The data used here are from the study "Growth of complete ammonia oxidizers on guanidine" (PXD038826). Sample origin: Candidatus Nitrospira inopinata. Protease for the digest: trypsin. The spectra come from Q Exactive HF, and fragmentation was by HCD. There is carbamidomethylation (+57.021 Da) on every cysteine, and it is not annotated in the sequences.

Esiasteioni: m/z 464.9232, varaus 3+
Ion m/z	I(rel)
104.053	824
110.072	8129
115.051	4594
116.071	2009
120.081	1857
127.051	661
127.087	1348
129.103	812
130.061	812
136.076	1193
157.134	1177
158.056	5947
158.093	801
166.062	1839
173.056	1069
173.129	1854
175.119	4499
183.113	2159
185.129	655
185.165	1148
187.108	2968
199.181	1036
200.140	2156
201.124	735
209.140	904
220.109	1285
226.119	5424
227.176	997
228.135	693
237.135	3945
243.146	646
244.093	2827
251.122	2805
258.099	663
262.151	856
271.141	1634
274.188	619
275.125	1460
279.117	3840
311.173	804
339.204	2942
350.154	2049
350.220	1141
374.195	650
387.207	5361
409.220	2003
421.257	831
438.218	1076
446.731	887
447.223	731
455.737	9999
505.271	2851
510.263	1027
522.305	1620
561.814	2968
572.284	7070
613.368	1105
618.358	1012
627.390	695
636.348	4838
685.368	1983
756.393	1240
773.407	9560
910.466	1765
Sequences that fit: {"[Carbamyl]-NLLVHHNTFVR": "90%"}
Monoisotopic mass: 1391.7422 Da | Error: +4.0 ppm | Protein match: Right handed beta helix domain-containing protein (NITINOP_2435, A0A0S4KUD4) | Taxon: Candidatus Nitrospira | Observed mass: 1391.748 Da | Residues the ladder does not order: none
Fragment ions: imm. H 110.072 | imm. F 120.081 | a1 130.061 | b1 158.056 | y1-NH3 158.093 | y1 175.119 | internal LL-CO 199.181 | internal VH-CO 209.140 | internal LL 227.176 | internal VH 237.135 | a2 243.146 | b2 271.141 | y2 274.188 | internal HH 275.125 | internal LVH 350.220 | internal VHH 374.195 | y6++ 387.207 | y3 421.257 | y7-H2O++ 446.731 | y7-NH3++ 447.223 | y7++ 455.737 | y8++ 505.271 | y4 522.305 | y9++ 561.814 | y10++ 618.358 | y5 636.348 | y6 773.407 | y7 910.466